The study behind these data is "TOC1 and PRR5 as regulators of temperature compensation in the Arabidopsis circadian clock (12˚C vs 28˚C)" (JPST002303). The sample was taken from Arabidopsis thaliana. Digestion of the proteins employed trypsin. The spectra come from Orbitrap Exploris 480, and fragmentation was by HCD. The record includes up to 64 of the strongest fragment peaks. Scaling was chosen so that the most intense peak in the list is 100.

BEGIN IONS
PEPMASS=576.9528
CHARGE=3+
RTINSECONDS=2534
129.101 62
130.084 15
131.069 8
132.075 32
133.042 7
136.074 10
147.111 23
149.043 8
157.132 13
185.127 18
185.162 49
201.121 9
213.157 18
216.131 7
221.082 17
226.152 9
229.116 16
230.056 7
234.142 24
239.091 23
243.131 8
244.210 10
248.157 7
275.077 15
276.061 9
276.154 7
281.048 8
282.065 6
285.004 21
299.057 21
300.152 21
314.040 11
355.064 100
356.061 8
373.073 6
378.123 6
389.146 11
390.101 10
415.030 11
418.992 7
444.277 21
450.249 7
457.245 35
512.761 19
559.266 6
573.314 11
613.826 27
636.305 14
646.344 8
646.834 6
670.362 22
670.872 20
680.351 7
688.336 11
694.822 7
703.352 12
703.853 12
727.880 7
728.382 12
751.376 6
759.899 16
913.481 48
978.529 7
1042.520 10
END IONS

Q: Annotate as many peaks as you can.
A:
129.10,y1-H2O
130.08,y1-NH3
133.04,immonium C(cam)
147.11,y1
216.13,y2-H2O
234.14,y2
275.08,b2
300.15,internal-DLA
373.07,b3-NH3
389.15,internal-C[Carbamidomethyl]DL
390.10,b3
444.28,y4
457.25,y8++
512.76,y9-H2O++
573.31,y5
613.83,y11++
670.36,y12++
680.35,internal-PKDEPL
688.34,y6
727.88,y13++
913.48,y8
1042.52,y9

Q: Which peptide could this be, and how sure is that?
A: NC[Carbamidomethyl]DLALEPKDEPLSK, 0.99

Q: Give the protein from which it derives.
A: Two-component response regulator-like APRR7 (APRR7, Q93WK5), residues 331 to 345; number of other genes with the same peptide: 2.

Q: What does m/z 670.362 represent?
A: Assignment for m/z 670.362: y12++, i.e. the last 12 residues (LALEPKDEPLSK), charge 2+.